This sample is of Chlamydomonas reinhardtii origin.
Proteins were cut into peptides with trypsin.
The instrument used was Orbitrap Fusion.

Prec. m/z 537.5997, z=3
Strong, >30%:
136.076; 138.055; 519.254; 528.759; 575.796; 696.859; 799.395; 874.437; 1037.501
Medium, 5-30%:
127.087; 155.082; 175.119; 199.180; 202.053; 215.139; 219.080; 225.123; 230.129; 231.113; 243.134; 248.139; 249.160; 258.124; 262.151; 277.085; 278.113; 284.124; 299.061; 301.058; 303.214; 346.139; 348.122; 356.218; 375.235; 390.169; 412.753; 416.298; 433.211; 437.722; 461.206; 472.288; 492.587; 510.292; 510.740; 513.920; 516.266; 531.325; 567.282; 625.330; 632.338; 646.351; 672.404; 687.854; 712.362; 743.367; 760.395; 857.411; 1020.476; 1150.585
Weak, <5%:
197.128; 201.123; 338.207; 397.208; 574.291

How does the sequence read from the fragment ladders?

A neutral mass of 1609.777 Da follows from the precursor at m/z 537.5997 with charge 3+.

Series: y; read from: C-terminus; start: water plus a proton (19.018):
y1 175.119: +156.101 = R
y2 303.214: +128.095 = K
y3 416.298: +113.084 = L/I
y4 531.325: +115.027 = D
y5 646.351: +115.026 = D
y6 760.395: +114.044 = N
y7 874.437: +114.042 = N
y8 1037.501: +163.064 = Y
y9 1150.585: +113.084 = L/I
MH+ exceeds the last y ion by 460.20, corresponding to residues left unassigned

Reading from the N-terminal end, the b series starts at a proton (1.007):
b2 219.080: +218.073 = a mass that would fit A + M(+15.99), or M + S
b3 348.122: +129.042 = E
b4 461.206: +113.084 = L/I
b5 574.291: +113.085 = L/I

The steps fix [218.073 Da]ELLYNNDDLKR, where a mass stands for residues that they leave open. L = Leu or Ile.

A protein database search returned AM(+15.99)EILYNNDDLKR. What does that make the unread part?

218.073: AM(+15.99), 218.073 by calculation
Total: 1609.777 Da calculated, 1609.777 Da from the precursor.

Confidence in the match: high
Fragment matches:
| m/z | ion |
|---|---|
| 175.119 | y(1) |
| 303.214 | y(2) |
| 416.298 | y(3) |
| 531.325 | y(4) |
| 646.351 | y(5) |
| 760.395 | y(6) |
| 874.437 | y(7) |
| 437.722 | y(7) 2+ |
| 1037.501 | y(8) |
| 519.254 | y(8) 2+ |
| 1150.585 | y(9) |
| 575.796 | y(9) 2+ |
| 632.338 | y(10) 2+ |
| 696.859 | y(11) 2+ |
| 513.920 | y(12) 3+ |
| 219.080 | b(2) |
| 348.122 | b(3) |
| 461.206 | b(4) |
| 574.291 | b(5) |
| 743.367 | y(6)-NH3 |
| 857.411 | y(7)-NH3 |
| 1020.476 | y(8)-NH3 |
| 510.740 | y(8)-NH3 2+ |
| 567.282 | y(9)-NH3 2+ |
| 687.854 | y(11)-H2O 2+ |
| 155.082 | b(2)-CH4SO |
| 284.124 | b(3)-CH4SO |
| 397.208 | b(4)-CH4SO |
| 510.292 | b(5)-CH4SO |
| 433.211 | a(4) |
| 516.266 | precursor-CH4SO 3+ |
| 215.139 | EI-CO internal |
| 225.123 | EI-H2O internal |
| 243.134 | EI internal |
| 277.085 | M(+15.99)E internal |
| 278.113 | YN internal |
| 338.207 | EIL-H2O internal |
| 356.218 | EIL internal |
| 390.169 | M(+15.99)EI internal |
| 136.076 | Imm-Y |